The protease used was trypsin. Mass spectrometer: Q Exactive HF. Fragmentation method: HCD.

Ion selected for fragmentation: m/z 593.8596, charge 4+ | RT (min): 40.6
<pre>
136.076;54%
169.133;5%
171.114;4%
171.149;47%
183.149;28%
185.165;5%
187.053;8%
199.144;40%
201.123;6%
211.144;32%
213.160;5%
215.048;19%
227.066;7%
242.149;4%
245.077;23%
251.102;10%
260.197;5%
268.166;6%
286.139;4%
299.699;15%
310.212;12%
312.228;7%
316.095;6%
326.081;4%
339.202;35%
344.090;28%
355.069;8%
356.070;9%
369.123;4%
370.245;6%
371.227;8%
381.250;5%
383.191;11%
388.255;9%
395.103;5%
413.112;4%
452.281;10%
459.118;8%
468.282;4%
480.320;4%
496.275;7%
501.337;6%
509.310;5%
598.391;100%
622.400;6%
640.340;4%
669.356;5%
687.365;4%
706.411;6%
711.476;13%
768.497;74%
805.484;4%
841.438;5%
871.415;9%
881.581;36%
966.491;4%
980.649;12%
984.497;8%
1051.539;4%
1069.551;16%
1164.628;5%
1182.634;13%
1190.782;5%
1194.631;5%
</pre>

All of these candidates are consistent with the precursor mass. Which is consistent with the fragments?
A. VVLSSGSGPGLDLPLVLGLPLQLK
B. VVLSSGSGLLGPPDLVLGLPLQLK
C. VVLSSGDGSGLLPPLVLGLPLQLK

VVLSSGSGPGLDLPLVLGLPLQLK, option A. Matched b and y ions stand at 16 for A, 12 for B and 13 for C.

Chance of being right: 99%
Interpreted peaks: 171.114 -> internal GL | 171.149 -> a2 | 183.149 -> internal LP-CO | 185.165 -> internal VL-CO | 199.144 -> b2 | 201.123 -> internal LS | 211.144 -> internal LP | 213.160 -> internal VL | 242.149 -> internal LQ | 260.197 -> y2 | 268.166 -> internal PGL | 286.139 -> internal GLD | 299.699 -> y5^2+ | 310.212 -> internal PLV | 312.228 -> b3 | 339.202 -> internal PLQ | 370.245 -> y3-H2O | 371.227 -> y3-NH3 | 381.250 -> b4-H2O | 383.191 -> internal PGLD | 388.255 -> y3 | 468.282 -> b5-H2O | 480.320 -> internal PLVLG | 496.275 -> internal PGLDL | 501.337 -> y4 | 598.391 -> y5 | 669.356 -> b8-H2O | 687.365 -> b8 | 711.476 -> y6 | 768.497 -> y7 | 841.438 -> b10 | 881.581 -> y8 | 980.649 -> y9 | 1051.539 -> b12-H2O | 1069.551 -> b12 | 1164.628 -> b13-H2O | 1182.634 -> b13 | 1190.782 -> y11